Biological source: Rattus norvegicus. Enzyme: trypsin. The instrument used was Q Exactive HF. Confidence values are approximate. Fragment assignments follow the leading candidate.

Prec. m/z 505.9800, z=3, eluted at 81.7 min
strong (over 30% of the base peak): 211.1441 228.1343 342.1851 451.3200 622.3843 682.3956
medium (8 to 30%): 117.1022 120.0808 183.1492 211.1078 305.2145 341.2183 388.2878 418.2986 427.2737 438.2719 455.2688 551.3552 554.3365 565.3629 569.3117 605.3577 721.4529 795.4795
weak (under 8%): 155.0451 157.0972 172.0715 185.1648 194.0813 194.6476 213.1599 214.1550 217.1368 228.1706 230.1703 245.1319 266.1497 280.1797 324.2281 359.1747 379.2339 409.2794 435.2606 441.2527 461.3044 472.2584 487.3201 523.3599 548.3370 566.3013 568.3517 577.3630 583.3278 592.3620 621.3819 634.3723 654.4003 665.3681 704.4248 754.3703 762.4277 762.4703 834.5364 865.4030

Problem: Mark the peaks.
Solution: y1 +K(tmtpro) at 451.3200 | y2 +N at 565.3629 | y3 +G at 622.3843 | y4 +V at 721.4529 | y5 +L at 834.5364 | b2 +VQ at 228.1343 | b3 +I at 341.2183 | b4 +P at 438.2719 | b5 +I at 551.3552 | b6 +M at 682.3956 | b7 +L at 795.4795 | y2-NH3 at 548.3370 | y3-NH3 at 605.3577 | y4-NH3 at 704.4248 | b2-NH3 at 211.1078 | b6-NH3 at 665.3681 | a5 at 523.3599 | a6 at 654.4003 | internal VG at 157.0972 | internal GN at 172.0715 | internal IP-CO at 183.1492 | internal LV-CO at 185.1648 | internal IP at 211.1441 | internal LV at 213.1599 | internal IM-CO at 217.1368 | internal IM at 245.1319 | internal IPI at 324.2281 | internal PIM at 342.1851 | internal IPIM at 455.2688 | internal PIMLV at 554.3365 | tag ion at 305.2145

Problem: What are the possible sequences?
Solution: VQIPIMLVGNK(tmtpro)
Chance of being right: 99%
Alternatives: none in contention

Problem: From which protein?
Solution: GTP-binding protein Rheb (Rheb, Q62639), residues 110 to 120.

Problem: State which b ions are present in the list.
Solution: b2, b3, b4, b5, b6 and b7.